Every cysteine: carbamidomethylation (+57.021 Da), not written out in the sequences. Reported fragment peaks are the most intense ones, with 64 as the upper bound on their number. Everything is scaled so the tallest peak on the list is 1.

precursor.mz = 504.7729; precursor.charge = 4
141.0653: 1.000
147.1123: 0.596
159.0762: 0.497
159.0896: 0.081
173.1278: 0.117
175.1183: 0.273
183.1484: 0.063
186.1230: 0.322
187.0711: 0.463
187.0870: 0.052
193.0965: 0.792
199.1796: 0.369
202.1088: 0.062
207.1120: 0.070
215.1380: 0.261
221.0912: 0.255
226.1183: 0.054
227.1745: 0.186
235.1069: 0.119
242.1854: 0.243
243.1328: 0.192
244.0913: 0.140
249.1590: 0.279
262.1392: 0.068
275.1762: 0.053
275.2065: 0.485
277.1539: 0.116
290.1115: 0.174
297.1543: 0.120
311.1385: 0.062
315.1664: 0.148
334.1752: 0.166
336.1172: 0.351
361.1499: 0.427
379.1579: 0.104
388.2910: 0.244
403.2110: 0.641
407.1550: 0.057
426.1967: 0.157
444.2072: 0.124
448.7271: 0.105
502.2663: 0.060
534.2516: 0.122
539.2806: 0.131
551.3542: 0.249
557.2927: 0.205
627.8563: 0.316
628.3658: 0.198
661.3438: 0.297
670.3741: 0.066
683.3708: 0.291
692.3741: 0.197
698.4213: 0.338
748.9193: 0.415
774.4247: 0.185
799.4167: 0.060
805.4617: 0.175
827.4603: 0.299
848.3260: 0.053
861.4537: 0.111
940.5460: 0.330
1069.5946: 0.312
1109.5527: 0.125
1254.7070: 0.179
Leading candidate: ADGYILEGKELEFYLKK
How sure: secure
Modifications: none
Mass error: +0.5 ppm
Intensity explained: 45%
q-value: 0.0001
Observed mass: 2015.062 Da
Labelled peaks: {"y1": 147.1123, "y2": 275.2065, "y3": 388.2910, "y4": 551.3542, "y5": 698.4213, "y6": 827.4603, "y7": 940.5460, "y8": 1069.5946, "y10": 1254.7070, "y10(2+)": 627.8563, "y11(2+)": 692.3741, "y12(2+)": 748.9193, "y13(2+)": 805.4617, "b2": 187.0711, "b3": 244.0913, "b4": 407.1550, "y11-H2O(2+)": 683.3708, "a2": 159.0762, "a4": 379.1579, "internal-EGK-H2O": 297.1543, "internal-EGK": 315.1664, "internal-GYI": 334.1752, "internal-DGY": 336.1172, "internal-EGKE": 444.2072}

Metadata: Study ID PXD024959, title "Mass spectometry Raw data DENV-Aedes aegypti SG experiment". Species in the dataset: Aedes aegypti and Dengue virus. Protease: trypsin.